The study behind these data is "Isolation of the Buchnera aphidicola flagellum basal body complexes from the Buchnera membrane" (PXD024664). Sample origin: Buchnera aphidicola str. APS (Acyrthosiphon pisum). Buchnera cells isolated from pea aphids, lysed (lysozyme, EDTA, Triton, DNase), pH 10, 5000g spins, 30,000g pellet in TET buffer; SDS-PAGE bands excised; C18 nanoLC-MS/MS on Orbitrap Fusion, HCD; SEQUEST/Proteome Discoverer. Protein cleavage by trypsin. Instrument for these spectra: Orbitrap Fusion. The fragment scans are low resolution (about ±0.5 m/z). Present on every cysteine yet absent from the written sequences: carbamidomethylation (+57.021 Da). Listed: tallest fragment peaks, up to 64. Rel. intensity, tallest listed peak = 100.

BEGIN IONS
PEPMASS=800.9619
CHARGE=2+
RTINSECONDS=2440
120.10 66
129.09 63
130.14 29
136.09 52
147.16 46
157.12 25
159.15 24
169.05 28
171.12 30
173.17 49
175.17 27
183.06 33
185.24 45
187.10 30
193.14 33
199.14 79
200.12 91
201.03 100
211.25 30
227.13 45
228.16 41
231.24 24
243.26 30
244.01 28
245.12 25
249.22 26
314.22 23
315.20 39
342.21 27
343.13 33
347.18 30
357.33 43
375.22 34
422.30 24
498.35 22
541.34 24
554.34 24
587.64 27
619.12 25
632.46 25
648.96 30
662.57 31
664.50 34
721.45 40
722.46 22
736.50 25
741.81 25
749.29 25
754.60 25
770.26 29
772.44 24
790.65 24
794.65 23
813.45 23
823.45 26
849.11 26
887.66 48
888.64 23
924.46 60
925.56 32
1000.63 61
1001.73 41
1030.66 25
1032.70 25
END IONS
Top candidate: LSVGSQESIILVEVK
Confidence: 90%
Elemental formula: C71H125N17O24
Explained intensity: 21%
Cleavages seen: 6 of 14
Observed mass: 1599.909 Da
Order taken from the database: L1-S2, V3-G4, S5-S8, L11-V12, E13-V14
Ions assigned: 147.16 -> y1, 375.22 -> y3, 587.64 -> y5, 813.45 -> y7, 201.03 -> b2, 357.33 -> b4, 129.09 -> y1-H2O, 183.06 -> b2-H2O, 554.34 -> b6-H2O, 770.26 -> b8-H2O, 173.17 -> a2